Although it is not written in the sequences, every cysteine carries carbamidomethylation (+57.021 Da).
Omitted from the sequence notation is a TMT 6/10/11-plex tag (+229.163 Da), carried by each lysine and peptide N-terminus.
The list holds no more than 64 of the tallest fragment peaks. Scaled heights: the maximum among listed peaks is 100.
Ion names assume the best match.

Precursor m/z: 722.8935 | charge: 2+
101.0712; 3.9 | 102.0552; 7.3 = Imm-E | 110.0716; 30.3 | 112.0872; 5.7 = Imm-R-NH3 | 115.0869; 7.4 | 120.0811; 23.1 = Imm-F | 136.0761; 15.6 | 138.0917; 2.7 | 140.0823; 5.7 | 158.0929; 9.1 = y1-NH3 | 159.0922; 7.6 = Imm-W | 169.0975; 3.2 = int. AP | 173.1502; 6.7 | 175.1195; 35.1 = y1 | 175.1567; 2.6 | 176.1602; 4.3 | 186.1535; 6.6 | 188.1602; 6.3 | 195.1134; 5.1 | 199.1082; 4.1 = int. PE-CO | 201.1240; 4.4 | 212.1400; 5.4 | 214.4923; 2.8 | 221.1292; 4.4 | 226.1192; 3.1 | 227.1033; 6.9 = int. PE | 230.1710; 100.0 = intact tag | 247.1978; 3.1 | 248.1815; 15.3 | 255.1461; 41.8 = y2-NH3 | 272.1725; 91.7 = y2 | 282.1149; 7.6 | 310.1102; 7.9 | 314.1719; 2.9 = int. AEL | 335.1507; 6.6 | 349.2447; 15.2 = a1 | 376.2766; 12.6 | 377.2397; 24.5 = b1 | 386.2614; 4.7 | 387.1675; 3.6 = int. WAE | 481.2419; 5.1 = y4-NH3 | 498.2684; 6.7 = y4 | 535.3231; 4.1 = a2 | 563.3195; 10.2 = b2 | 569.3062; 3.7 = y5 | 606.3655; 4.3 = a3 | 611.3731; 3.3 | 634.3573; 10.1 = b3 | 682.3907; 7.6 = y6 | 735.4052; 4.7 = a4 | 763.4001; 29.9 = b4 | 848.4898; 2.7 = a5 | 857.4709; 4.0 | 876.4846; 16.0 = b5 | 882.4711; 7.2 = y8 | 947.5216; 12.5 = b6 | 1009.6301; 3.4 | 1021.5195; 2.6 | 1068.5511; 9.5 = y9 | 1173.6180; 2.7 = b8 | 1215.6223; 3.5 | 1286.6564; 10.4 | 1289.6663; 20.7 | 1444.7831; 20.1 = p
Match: FWAELAPEPR
Estimated confidence: very strong
PTMs: only the fixed ones; Formula: C66[13C]4H102N15[15N]O17; Precursor error: +0.8 ppm; Explained intensity: 71%; Bond coverage: 8 of 9; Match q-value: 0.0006; Taxon: Homo sapiens; Observed mass: 1443.772 Da; Order not shown by the fragments: P7-E8

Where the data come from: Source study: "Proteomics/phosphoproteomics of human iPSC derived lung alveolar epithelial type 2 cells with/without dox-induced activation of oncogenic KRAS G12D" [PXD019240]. The biological source of the sample is Homo sapiens. Proteolytic enzyme: trypsin. Data acquired on Q Exactive HF-X. These are deconvoluted peaks, so an ion of higher charge, the precursor included, can appear at its 1+ m/z.